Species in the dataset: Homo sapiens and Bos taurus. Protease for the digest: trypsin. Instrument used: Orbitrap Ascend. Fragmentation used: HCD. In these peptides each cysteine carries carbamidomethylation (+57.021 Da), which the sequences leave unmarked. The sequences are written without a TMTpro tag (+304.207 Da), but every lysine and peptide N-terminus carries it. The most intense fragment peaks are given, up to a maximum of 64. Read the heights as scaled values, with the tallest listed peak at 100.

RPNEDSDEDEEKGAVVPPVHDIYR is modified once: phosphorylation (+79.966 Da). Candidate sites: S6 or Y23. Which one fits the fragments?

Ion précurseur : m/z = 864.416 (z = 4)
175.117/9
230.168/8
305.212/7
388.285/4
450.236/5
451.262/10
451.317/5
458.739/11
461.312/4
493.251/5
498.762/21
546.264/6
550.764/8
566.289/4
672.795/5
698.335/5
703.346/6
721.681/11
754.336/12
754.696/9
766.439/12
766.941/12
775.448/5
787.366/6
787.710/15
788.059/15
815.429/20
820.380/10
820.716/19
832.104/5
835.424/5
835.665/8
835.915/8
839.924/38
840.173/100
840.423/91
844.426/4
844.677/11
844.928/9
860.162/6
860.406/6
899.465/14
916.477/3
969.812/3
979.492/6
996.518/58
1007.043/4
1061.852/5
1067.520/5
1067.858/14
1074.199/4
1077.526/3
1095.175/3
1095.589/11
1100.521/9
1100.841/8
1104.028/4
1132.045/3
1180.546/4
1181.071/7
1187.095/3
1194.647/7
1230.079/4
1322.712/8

The modification resides on S6; written in full, RPNEDS(+79.97)DEDEEKGAVVPPVHDIYR. y8++ at 498.762, b14+++ at 754.336 and y8+ at 996.518 can be explained by S6 but not by Y23.

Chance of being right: 99%
Assignments: 175.12 y1+; 305.21 tag ion; 450.24 y7++; 451.26 y3+; 458.74 b5++; 461.31 b1+; 493.25 b6-H3PO4++; 498.76 y8++; 546.26 internal PPVHD; 550.76 b7-H3PO4++; 566.29 y4+; 672.80 b9-H3PO4++; 703.35 y5+; 754.34 b14+++; 787.37 b15+++; 820.38 b16+++; 820.72 b16+++ M+1; 839.92 p-H3PO4++++; 840.17 p-H3PO4++++ M+1; 840.42 p-H3PO4++++ M+2; 860.16 p-NH3++++; 860.41 p-NH3++++ M+1; 899.47 y7+; 916.48 b5+; 979.49 y8-NH3+; 996.52 y8+; 1007.04 y15++; 1095.59 y9+; 1100.52 b7-H3PO4+; 1180.55 b15++; 1194.65 y10+; 1230.08 b16++; 1322.71 y12+